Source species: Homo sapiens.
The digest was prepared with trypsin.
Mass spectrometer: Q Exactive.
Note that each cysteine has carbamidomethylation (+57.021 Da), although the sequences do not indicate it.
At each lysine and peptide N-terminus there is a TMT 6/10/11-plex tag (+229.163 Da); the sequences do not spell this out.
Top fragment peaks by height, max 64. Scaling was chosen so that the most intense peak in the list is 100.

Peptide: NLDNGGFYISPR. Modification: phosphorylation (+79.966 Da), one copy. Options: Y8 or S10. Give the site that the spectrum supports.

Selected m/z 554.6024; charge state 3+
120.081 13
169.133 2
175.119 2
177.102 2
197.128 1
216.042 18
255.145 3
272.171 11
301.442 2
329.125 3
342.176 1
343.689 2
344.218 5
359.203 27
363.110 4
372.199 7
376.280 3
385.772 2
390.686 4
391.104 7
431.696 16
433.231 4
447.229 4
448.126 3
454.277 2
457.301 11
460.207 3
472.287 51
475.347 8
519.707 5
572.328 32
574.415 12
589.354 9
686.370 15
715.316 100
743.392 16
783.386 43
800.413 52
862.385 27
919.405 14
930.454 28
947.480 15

Agreement with y3 at 359.203 and y4 at 472.287 is found for Y8 but not for S10. Y8 carries the modification: NLDNGGFY(ph)ISPR.

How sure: almost certain, 99%
Identified fragments:
715.316 y5
800.413 b6
472.287 y4
783.386 b6-NH3
572.328 b3
930.454 b7-NH3
862.385 y6
359.203 y3
216.042 immonium Y(ph)
431.696 y6 2+
743.392 b5
947.480 b7
686.370 b4
919.405 y7
120.081 immonium F
272.171 y2
457.301 b2
391.104 internal FY(ph)
363.110 internal FY(ph)-CO
448.126 internal GFY(ph)
255.145 y2-NH3
460.207 y7 2+
175.119 y1
454.277 y4-H2O
342.176 y3-NH3